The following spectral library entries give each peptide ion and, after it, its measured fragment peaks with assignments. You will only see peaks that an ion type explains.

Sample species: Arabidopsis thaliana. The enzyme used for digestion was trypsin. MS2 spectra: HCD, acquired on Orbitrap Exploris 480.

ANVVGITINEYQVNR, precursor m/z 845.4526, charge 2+
136.076 -> I=443 imm Y
169.061 -> I=99 b2-NH3
175.119 -> I=207 y1
186.087 -> I=999 b2
186.122 -> I=55 int NV-CO
214.119 -> I=66 int NV
257.161 -> I=98 a3
285.156 -> I=616 b3
289.162 -> I=74 y2
342.177 -> I=66 int QVN
384.224 -> I=72 b4
424.220 -> I=73 b5-NH3
441.244 -> I=114 b5
516.291 -> I=44 y4
679.357 -> I=129 y5
808.395 -> I=77 y6
922.441 -> I=350 y7
1035.522 -> I=343 y8
1119.539 -> I=64 y9-NH3
1136.571 -> I=800 y9
1249.661 -> I=196 y10
1289.653 -> I=91 y11-NH3
1306.676 -> I=946 y11
1405.741 -> I=351 y12
Confidence: secure

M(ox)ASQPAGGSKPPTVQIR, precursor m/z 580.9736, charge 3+
141.102 -> I=63 int PA-CO
155.081 -> I=106 b2-CH4SO
169.096 -> I=51 int PA
175.118 -> I=79 y1
191.085 -> I=393 a2
198.087 -> I=21 int SQ-H2O
198.123 -> I=39 int QP-CO
201.123 -> I=26 int TV
216.097 -> I=70 int SQ
216.134 -> I=62 int SK
219.079 -> I=381 b2
226.118 -> I=50 int QP
242.113 -> I=38 b3-CH4SO
283.138 -> I=45 int PAGG
288.100 -> I=64 b3-H2O
306.111 -> I=73 b3
357.218 -> I=64 y6++
370.171 -> I=118 b4-CH4SO
405.744 -> I=339 y7++
416.158 -> I=43 b4-H2O
434.166 -> I=40 b4
498.267 -> I=216 int PAGGSK
559.638 -> I=38 p-CH4SO+++
570.330 -> I=80 y11++
605.849 -> I=103 y12++
616.376 -> I=44 y5
645.368 -> I=46 y13-H2O++
654.374 -> I=616 y13++
709.401 -> I=85 y14-H2O++
709.893 -> I=155 y14-NH3++
713.430 -> I=271 y6
761.919 -> I=66 y15++
762.418 -> I=68 y15++ iso1
797.442 -> I=48 y16++
810.482 -> I=999 y7
938.577 -> I=63 y8
1025.605 -> I=35 y9
1082.630 -> I=21 y10
1139.648 -> I=65 y11
1210.688 -> I=32 y12
1307.746 -> I=63 y13
Confidence: secure

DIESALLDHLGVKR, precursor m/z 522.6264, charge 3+
175.119 -> I=279 y1
201.123 -> I=999 a2
229.118 -> I=251 b2
355.229 -> I=72 y6++
412.745 -> I=52 y7++
459.298 -> I=83 y4
561.342 -> I=73 y10++
572.387 -> I=75 y5
660.878 -> I=83 y12-NH3++
709.450 -> I=95 y6
824.484 -> I=75 y7
Confidence: secure

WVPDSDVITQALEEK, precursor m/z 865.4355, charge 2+
129.102 -> I=185 y1-H2O
130.086 -> I=119 y1-NH3
147.112 -> I=109 y1
159.091 -> I=150 imm W
185.092 -> I=154 int PD-CO
197.127 -> I=49 int VP
213.086 -> I=246 int PD
230.113 -> I=41 int TQ
258.160 -> I=999 a2
276.154 -> I=78 y2
286.154 -> I=128 b2
300.117 -> I=102 int PDS
387.185 -> I=99 y3-H2O
405.197 -> I=56 y3
415.144 -> I=432 int PDSD
514.214 -> I=316 int PDSDV
518.279 -> I=115 y4
589.316 -> I=143 y5
700.349 -> I=61 y6-NH3
713.855 -> I=85 y13-H2O++
717.376 -> I=117 y6
722.861 -> I=490 y13++
818.423 -> I=515 y7
931.511 -> I=437 y8
1030.573 -> I=243 y9
1145.592 -> I=115 y10
1232.633 -> I=312 y11
1347.656 -> I=220 y12
1426.695 -> I=73 y13-H2O
1444.716 -> I=774 y13
Confidence: secure